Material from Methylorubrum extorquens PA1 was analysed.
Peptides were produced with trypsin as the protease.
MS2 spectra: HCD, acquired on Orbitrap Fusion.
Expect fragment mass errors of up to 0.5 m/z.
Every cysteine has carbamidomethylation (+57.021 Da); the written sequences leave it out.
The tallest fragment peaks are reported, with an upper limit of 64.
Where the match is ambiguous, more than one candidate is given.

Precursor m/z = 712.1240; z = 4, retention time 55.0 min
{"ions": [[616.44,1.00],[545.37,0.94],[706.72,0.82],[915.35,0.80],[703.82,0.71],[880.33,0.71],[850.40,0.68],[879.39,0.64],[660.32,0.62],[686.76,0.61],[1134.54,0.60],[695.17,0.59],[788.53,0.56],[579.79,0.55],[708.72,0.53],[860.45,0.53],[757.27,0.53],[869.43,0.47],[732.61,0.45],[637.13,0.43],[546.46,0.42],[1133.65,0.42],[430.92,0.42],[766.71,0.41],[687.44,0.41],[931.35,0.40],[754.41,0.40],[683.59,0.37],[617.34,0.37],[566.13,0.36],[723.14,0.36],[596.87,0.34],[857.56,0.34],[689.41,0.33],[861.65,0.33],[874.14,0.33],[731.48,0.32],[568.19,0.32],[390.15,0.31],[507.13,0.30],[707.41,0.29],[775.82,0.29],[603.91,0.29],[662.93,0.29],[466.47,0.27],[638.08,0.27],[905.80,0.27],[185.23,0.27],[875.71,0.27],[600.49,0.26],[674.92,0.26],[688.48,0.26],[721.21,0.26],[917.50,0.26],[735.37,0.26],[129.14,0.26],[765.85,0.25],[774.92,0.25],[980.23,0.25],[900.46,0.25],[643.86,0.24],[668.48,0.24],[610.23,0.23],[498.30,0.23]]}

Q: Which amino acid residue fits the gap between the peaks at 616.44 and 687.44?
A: The peaks are 71.00 apart, matching alanine (A) with residue mass 71.04.

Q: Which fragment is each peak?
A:
| m/z | ion |
|---|---|
| 545.37 | y5 |
| 616.44 | y6 |
| 687.44 | y7 |
| 788.53 | y8 |
| 917.50 | y9 |
| 708.72 | y14^2+ |
| 662.93 | y20^3+ |
| 660.32 | b6 |
| 731.48 | b7 |
| 860.45 | b8 |
| 430.92 | b8^2+ |
| 466.47 | b9^2+ |
| 1133.65 | b11 |
| 765.85 | b15^2+ |
| 850.40 | b17^2+ |
| 643.86 | b19^3+ |
| 900.46 | y9-17 |
| 129.14 | a1 |
| 546.46 | y5 isotope |
| 617.34 | y6 isotope |

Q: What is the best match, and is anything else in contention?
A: RGVIAYAEASDPAKTPAETETAAGVLTR, probability 0.99

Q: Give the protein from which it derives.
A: Tungsten-containing formylmethanofuran dehydrogenase, subunit B (Mext_1827, A0ABF7PFG9), residues 323 to 350.

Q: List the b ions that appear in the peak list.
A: b6, b7, b8, b9, b11, b15, b17 and b19.

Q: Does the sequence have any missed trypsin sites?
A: 2, after R1 and K14.

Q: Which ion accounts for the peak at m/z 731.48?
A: The ion b7 accounts for m/z 731.48: the first 7 residues (RGVIAYA), charge 1+.